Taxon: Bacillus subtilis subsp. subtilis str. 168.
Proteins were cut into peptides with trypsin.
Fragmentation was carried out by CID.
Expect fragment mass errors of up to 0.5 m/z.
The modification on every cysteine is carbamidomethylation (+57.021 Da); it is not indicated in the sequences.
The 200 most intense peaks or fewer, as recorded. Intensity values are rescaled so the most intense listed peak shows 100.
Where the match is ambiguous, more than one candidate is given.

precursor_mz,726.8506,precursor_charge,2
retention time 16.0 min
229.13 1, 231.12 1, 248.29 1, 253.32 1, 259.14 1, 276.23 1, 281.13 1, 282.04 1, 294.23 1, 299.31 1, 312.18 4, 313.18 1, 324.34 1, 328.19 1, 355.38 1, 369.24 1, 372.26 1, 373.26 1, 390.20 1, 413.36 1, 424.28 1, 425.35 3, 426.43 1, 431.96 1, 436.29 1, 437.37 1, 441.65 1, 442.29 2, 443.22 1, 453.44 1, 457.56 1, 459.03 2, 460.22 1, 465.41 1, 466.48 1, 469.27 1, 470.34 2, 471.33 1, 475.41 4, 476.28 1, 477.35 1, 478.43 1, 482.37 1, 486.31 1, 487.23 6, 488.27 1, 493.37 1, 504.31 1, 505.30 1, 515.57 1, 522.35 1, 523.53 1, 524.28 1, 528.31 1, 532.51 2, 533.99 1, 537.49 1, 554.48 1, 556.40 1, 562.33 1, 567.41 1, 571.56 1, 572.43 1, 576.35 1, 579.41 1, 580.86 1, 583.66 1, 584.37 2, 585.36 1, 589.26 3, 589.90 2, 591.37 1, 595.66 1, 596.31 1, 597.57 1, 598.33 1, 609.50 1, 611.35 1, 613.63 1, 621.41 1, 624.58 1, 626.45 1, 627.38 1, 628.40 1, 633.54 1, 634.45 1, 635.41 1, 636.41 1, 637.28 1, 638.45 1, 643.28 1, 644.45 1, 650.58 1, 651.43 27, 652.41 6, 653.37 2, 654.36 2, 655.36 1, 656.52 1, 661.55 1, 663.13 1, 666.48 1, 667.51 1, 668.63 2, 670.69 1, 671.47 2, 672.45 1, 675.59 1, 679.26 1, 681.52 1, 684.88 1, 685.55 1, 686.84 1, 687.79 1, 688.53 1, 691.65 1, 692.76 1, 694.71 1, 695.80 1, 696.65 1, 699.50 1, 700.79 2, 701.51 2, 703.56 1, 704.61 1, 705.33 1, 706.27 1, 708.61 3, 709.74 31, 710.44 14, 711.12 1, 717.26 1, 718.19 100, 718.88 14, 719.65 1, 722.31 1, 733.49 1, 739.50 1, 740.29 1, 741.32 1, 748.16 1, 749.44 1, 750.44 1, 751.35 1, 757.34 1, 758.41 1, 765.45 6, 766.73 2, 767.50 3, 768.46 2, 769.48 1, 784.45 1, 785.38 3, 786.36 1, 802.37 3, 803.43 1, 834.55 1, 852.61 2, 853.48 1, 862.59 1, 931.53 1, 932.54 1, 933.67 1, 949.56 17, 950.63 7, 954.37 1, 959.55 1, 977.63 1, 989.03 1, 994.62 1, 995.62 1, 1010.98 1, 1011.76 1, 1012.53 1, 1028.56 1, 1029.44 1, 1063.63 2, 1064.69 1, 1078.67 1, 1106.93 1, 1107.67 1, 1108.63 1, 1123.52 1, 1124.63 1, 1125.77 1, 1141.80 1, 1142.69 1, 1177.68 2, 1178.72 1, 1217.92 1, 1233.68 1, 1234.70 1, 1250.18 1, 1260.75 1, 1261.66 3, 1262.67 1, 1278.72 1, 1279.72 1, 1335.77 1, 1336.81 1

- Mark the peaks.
  y2: 312.18
y3: 425.35
y3 M+1: 426.43
y8²⁺: 475.41
b4-NH3: 487.23
b4-NH3 M+1: 488.27
y9²⁺: 532.51
b5-NH3: 584.37
b5-NH3 M+1: 585.36
y10²⁺: 589.26
y5: 651.43
y5 M+1: 652.41
p-H2O²⁺: 718.19
y6: 765.45
b7-NH3: 785.38
b7-NH3 M+1: 786.36
b7: 802.37
b7 M+1: 803.43
y7: 852.61
y7 M+1: 853.48
y8: 949.56
y8 M+1: 950.63
y9: 1063.63
y9 M+1: 1064.69
y10: 1177.68
y10 M+1: 1178.72
b11-NH3: 1261.66
b11-NH3 M+1: 1262.67

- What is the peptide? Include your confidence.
  1. QFNNPSNPEIHR [confident]